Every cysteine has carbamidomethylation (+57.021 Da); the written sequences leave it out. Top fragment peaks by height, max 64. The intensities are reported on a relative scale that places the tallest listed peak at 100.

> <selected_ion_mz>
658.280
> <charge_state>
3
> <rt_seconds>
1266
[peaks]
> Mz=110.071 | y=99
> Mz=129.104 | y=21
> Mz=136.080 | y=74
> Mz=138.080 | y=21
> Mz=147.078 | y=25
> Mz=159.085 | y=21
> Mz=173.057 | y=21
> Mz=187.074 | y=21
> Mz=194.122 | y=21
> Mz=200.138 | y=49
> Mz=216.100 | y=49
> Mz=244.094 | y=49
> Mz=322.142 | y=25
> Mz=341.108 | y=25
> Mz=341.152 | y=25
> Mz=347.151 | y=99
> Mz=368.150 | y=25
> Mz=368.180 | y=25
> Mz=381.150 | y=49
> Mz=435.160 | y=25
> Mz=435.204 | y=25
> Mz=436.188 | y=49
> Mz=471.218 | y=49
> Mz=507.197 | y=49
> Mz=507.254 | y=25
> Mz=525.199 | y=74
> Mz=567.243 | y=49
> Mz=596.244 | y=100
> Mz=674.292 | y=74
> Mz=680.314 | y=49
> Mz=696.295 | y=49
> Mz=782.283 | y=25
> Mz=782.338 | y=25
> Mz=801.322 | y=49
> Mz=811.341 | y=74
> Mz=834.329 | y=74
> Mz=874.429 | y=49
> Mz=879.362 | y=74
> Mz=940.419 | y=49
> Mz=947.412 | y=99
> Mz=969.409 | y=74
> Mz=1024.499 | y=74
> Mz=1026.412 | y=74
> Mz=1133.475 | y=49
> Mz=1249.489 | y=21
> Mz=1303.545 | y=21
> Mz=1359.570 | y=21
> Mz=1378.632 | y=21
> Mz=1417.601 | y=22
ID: SQHGDAPFGELCTHCEK
P(correct): 99%
Intensity explained: 52%; Measured neutral mass: 1971.818 Da
Fragment matches: 110.071 imm(H); 129.104 y_1-H2O; 173.057 int(GD); 187.074 int(DA); 216.100 b_2; 244.094 int(GDA); 347.151 b_7(2+); 436.188 y_3; 507.197 b_5-H2O; 525.199 b_5; 567.243 y_9(2+); 596.244 b_6; 674.292 y_5; 782.338 y_13(2+); 834.329 y_6; 879.362 y_15(2+); 947.412 y_7; 1026.412 b_10; 1133.475 y_9; 1359.570 y_11-H2O

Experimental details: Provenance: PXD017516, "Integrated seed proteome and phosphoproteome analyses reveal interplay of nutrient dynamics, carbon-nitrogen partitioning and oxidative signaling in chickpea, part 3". The sample originates from Cicer arietinum. enzyme=trypsin. The instrument in this experiment was TripleTOF 6600.